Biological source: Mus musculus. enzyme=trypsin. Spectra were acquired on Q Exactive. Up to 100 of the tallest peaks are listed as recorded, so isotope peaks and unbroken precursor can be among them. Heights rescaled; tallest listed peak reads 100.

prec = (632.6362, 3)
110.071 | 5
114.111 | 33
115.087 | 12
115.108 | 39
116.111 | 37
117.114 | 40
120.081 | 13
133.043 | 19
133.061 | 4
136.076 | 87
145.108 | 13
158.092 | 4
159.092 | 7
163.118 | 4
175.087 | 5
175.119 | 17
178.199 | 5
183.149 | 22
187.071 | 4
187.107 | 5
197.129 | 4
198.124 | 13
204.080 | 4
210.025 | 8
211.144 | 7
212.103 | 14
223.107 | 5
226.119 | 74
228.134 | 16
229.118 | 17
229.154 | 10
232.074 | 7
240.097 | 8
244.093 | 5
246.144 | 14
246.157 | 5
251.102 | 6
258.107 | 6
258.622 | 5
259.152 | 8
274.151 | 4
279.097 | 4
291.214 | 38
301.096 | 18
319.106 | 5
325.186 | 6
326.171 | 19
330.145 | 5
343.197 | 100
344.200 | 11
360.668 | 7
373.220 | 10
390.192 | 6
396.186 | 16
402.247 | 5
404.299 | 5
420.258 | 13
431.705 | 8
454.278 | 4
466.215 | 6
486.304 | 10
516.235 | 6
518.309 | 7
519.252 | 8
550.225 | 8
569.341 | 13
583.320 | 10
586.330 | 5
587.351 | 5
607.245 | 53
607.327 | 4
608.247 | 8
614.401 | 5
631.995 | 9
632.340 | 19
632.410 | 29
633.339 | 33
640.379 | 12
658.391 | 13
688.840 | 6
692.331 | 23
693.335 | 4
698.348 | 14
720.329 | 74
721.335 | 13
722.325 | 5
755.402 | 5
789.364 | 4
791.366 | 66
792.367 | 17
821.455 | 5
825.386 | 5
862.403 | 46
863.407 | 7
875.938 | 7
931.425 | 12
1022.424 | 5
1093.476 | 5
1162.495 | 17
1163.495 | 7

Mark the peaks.
tag reporter 114.111, tag reporter 115.108, tag reporter 116.111, tag reporter 117.114, imm. C(cam) 133.043, imm. Y 136.076, cleaved tag 145.108, internal PI-CO 183.149, internal PQ-CO 198.124, internal AC[Carbamidomethyl]-CO 204.080, internal PI 211.144, internal SY-CO 223.107, internal PQ 226.119, y2-H2O 228.134, y2-NH3 229.118, internal AC[Carbamidomethyl] 232.074, y2 246.144, internal SY 251.102, b1 259.152, internal C[Carbamidomethyl]AS-H2O 301.096, internal C[Carbamidomethyl]AS 319.106, y3-H2O 325.186, y3-NH3 326.171, y3 343.197, y3 13C 344.200, b2 390.192, b3 550.225, b4 607.245, b4 13C 608.247, a5 692.331, a5 13C 693.335, b5 720.329, b5 13C 721.335, b6 791.366, b6 13C 792.367, b7 862.403, b7 13C 863.407, b8 1022.424, b9 1093.476, b10-H2O 1162.495, b10-H2O 13C 1163.495

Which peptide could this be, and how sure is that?
[iTRAQ4plex]-NMC[Carbamidomethyl]GLAAC[Carbamidomethyl]ASYPIPQV 0.99

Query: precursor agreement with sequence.
The calculated value is m/z 632.6360, and the resulting error is +0.3 ppm.

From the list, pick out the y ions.
y2 and y3.

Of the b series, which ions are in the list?
b1, b2, b3, b4, b5, b6, b7, b8 and b9.

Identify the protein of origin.
Pro-cathepsin H (Ctsh, P49935), residues 318 to 333.